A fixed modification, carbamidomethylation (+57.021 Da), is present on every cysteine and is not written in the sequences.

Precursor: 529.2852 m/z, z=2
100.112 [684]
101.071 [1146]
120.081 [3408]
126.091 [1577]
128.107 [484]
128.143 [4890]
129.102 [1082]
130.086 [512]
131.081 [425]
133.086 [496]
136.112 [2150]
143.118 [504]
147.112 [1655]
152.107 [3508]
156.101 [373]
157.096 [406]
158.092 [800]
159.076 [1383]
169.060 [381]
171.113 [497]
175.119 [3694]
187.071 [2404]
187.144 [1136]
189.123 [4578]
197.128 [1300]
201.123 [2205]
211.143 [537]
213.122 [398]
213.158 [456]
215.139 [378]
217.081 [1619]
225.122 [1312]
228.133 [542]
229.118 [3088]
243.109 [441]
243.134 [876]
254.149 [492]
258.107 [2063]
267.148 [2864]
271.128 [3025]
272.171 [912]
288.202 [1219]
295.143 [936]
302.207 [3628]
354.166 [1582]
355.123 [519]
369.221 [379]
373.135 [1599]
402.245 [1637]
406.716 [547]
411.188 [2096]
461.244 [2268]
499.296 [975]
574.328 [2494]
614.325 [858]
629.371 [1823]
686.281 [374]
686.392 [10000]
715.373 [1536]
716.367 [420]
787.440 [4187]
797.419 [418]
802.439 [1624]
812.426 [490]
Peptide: [+42.0106]-DLTGVQNLR
Assignment confidence: almost certain
Mods: acetylation on the N-terminus | Theoretical neutral mass: 1056.5564 Da | Precursor error: -0.5 ppm | Cleavages seen: 6 of 8 | Protein match: Spectrin alpha chain, non-erythrocytic 1 (SPTAN1, Q13813) | Protein positions: 1795-1803 | Species: Homo sapiens | Measured neutral mass: 1056.556 Da
Labelled peaks: y6 at 686.392, y7 at 787.440, y1 at 175.119, b2 at 271.128, b4-H2O at 411.188, y5 at 629.371, y3 at 402.245, b3-H2O at 354.166, y2 at 288.202, Q immonium at 101.071, a2 at 243.134, y1-NH3 at 158.092

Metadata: Species: Homo sapiens. Experimental condition: run type: fraction series; material: post-mortem brain tissue; clinical group: dementia; fraction: ERLIC fraction 09. The peptides come from proteins digested with trypsin. Frag. method: HCD.